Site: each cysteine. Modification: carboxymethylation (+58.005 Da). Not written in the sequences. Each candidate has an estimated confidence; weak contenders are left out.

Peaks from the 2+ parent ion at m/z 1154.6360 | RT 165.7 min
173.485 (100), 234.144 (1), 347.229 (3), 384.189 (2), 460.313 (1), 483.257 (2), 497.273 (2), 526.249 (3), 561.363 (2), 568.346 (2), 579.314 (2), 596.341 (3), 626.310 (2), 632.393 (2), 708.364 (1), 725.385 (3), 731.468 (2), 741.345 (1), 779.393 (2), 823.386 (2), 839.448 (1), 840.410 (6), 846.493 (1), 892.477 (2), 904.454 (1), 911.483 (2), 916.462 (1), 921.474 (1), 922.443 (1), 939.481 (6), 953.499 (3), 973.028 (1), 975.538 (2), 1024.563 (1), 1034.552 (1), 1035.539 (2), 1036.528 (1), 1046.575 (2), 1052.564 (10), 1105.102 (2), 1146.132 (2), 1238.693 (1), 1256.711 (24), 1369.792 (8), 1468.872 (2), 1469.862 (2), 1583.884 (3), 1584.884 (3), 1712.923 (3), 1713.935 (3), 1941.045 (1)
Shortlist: {"VPTANLEDVLPLAEDVATILSK": "near certain, 99%"}
Modified residues: none
Elemental formula: C103H174N24O35
Monoisotopic mass: 2307.2573 Da
Precursor error: +0.0 ppm
Explained intensity: 50%
Backbone bonds with an ion: 16 of 21
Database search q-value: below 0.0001
Species: Sus scrofa
Peak labels: y12 at 1256.71, b10 at 1052.56, y13 at 1369.79, b8 at 840.41, b9 at 939.48, b7 at 725.39, y15+i at 1584.88, y16+i at 1713.94, y15 at 1583.88, int(PLAED) at 526.25, b6 at 596.34, y3 at 347.23, y16 at 1712.92, b5 at 483.26, y6 at 632.39, b8-NH3 at 823.39, parent-NH3^2 at 1146.13, y10 at 1046.58, y14 at 1468.87, b10-NH3 at 1035.54, int(PTANL) at 497.27, y7 at 731.47, b6-NH3 at 579.31, y5 at 561.36, a9 at 911.48, y9 at 975.54, int(PTAN) at 384.19, y21^2 at 1105.10, a6 at 568.35, b10-H2O at 1034.55, a10 at 1024.56, y12-H2O at 1238.69, y2 at 234.14, y8 at 846.49, y4 at 460.31, b9-NH3 at 922.44, b7-NH3 at 708.36, b9-H2O at 921.47

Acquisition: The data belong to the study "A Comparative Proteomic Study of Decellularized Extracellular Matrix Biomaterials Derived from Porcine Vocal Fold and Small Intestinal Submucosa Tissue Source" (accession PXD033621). Taxon: Sus scrofa. Digestion protease: trypsin. The spectra were recorded on Orbitrap Fusion.